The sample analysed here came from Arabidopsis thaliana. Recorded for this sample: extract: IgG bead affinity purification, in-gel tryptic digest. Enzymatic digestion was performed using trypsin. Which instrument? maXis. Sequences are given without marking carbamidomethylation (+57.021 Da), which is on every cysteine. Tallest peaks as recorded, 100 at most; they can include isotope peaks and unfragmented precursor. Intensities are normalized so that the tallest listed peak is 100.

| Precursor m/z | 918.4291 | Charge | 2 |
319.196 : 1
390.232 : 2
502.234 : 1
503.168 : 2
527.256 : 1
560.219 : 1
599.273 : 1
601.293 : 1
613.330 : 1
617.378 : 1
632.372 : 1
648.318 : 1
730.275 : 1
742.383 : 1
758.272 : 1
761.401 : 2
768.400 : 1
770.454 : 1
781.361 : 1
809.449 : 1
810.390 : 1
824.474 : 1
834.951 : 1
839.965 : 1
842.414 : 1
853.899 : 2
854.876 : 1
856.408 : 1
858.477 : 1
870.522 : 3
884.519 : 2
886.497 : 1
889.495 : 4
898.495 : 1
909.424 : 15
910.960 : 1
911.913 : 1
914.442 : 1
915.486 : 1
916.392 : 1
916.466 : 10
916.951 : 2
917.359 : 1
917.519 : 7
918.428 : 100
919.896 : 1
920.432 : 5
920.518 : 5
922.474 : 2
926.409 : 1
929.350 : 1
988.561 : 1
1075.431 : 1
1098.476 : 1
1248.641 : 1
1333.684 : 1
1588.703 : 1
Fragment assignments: 319.196 y_3 +ATK; 390.232 y_4 +A; 648.318 y_6 +EE; 761.401 y_7 +L; 889.495 y_8 +K; 988.561 y_9 +V; 1333.684 y_12 +SEE; 810.390 y_15++ +GND; 853.899 y_16++ +S; 503.168 b_5; 1588.703 b_15; 929.350 b_9-H2O; 909.424 prec-H2O++; 918.428 prec++
Peptide call: ESGNDSEEVKLEEAATK (near certain)
Modified residues: none
Monoisotopic mass: 1834.8432 Da
Precursor mass error: +0.2 ppm
Matched intensity: 68%